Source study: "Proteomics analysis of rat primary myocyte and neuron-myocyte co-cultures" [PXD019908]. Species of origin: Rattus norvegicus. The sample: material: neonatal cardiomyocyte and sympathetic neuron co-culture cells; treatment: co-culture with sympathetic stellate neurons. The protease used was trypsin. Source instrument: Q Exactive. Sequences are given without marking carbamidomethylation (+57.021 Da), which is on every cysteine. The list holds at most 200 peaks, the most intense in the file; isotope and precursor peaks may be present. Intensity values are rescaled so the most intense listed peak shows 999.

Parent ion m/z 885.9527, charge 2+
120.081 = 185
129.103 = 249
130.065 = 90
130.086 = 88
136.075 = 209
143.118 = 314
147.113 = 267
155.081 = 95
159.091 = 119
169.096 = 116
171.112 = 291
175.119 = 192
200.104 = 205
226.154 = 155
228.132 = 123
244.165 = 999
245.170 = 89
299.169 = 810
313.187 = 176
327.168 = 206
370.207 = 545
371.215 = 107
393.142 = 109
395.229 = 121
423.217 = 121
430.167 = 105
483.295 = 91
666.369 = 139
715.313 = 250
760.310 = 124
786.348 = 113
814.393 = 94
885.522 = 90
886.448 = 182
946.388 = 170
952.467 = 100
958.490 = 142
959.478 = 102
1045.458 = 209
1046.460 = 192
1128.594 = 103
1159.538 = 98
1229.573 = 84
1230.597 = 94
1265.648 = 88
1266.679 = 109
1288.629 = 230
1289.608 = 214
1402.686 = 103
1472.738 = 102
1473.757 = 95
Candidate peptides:
* AVQALCAVYEHWVPK, 99%
Theoretical neutral mass: 1769.8923 Da; Precursor mass error: -0.8 ppm; Backbone bonds with an ion: 9 of 14; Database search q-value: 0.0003; Species: Rattus norvegicus; Measured neutral mass: 1769.891 Da; Order not shown by the fragments: A1-V2, A7-V8, Y9-E10, H11-V13
Assigned peaks: y_1-H2O = 129.103, y_1-NH3 = 130.086, immonium Y = 136.075, a_2 = 143.118, y_1 = 147.113, immonium W = 159.091, b_2 = 171.112, QA internal = 200.104, y_2-H2O = 226.154, VQ internal = 228.132, y_2 = 244.165, y_2 iso1 = 245.170, b_3 = 299.169, QAL internal = 313.187, b_4 = 370.207, HWV internal = 423.217, b_5 = 483.295, y_5 = 666.369, y_7 = 958.490, b_9-NH3 = 959.478, y_9 = 1128.594, y_10 = 1288.629, y_12 = 1472.738